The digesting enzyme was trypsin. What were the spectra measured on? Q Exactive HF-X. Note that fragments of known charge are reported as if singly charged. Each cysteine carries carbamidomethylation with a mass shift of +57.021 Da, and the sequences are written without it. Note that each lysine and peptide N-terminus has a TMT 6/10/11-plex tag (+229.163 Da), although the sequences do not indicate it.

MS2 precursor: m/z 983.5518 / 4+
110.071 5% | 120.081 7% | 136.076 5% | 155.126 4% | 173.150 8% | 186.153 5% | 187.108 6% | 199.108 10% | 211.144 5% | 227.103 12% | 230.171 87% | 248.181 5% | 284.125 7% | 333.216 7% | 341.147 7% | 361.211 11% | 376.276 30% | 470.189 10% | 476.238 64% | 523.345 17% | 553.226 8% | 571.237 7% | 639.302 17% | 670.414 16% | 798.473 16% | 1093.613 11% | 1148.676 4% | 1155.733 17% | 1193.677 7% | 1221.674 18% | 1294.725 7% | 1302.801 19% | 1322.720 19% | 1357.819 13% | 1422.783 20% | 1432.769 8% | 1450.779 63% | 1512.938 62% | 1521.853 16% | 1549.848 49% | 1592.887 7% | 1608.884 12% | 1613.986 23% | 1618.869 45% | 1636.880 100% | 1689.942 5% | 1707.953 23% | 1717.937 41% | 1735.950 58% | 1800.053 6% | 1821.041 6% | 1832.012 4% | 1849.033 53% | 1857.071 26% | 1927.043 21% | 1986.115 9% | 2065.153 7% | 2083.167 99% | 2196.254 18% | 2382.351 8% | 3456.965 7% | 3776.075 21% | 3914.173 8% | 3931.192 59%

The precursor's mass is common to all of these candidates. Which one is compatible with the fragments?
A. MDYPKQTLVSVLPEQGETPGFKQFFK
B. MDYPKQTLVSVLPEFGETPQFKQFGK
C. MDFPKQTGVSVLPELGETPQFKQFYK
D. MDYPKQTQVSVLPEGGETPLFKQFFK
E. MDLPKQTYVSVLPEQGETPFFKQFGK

Best fit: D
Ion matches (b and y): 12 for A, 7 for B, 5 for C, 25 for D and 3 for E.

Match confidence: 99%
Labelled peaks:
y1	376.276
y2	523.345
y3	670.414
y4	798.473
y5	1155.733
y6	1302.801
y8	1512.938
y9	1613.986
y11	1800.053
y12	1857.071
y13	1986.115
y14	2083.167
y15	2196.254
y17	2382.351
b1	361.211
b2	476.238
b3	639.302
b5	1093.613
b6	1221.674
b7	1322.720
b8	1450.779
b9	1549.848
b10	1636.880
b11	1735.950
b12	1849.033
y14-H2O	2065.153
b8-H2O	1432.769
b10-H2O	1618.869
b11-H2O	1717.937
b12-NH3	1832.012
a1	333.216
a6	1193.677
a7	1294.725
a8	1422.783
a9	1521.853
a10	1608.884
a11	1707.953
a12	1821.041
precursor	3931.192
int VS	187.108
int TP	199.108
int LP	211.144
int PE	227.103
int PEG	284.125
int PEGG	341.147
int PEGGE	470.189
int PEGGET	571.237
immonium F	120.081
immonium Y	136.076
cleaved tag	230.171